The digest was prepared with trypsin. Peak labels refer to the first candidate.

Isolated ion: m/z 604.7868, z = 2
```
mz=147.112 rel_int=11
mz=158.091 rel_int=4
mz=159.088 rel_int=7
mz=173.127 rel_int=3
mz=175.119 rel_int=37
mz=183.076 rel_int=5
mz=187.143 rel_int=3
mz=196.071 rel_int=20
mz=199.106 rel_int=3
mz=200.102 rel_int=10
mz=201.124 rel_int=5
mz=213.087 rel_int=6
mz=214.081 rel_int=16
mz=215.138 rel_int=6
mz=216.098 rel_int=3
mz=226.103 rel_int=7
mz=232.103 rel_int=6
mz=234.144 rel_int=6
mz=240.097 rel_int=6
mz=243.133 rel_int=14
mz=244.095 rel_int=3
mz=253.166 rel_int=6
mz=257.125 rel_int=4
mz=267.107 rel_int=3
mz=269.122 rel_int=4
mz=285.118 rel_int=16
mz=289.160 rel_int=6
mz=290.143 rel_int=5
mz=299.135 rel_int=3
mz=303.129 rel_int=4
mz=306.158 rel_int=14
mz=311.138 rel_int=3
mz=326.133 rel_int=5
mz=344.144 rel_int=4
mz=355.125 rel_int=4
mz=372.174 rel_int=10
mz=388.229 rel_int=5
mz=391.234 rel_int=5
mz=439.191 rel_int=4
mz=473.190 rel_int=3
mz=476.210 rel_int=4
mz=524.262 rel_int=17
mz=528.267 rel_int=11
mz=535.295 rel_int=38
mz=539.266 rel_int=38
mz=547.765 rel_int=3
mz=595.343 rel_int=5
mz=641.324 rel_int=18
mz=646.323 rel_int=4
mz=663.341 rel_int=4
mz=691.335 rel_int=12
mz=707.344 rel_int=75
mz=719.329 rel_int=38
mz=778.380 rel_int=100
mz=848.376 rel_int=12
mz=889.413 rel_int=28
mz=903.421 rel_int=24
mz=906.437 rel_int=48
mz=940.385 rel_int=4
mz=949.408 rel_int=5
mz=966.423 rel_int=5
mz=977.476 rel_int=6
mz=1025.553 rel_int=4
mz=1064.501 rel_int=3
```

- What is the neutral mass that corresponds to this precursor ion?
  Computed: 1207.559 Da. Method: (m/z − 1.00728) × 2.

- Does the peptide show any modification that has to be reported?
  Nope.

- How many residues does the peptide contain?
  Residues: 12.

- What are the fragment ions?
  * 175.119 = y1 +R
* 289.160 = y2 +N
* 388.229 = y3 +V
* 535.295 = y4 +F
* 707.344 = y6 +GD
* 778.380 = y7 +A
* 906.437 = y8 +Q
* 977.476 = y9 +A
* 1064.501 = y10 +S
* 303.129 = b4
* 158.091 = y1-NH3
* 889.413 = y8-NH3
* 214.081 = b3-H2O
* 285.118 = b4-H2O
* 200.102 = int(AQ)
* 257.125 = int(QAG)
* 476.210 = int(DFVN)

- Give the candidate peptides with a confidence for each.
  GSSAQAGDFVNR [0.99]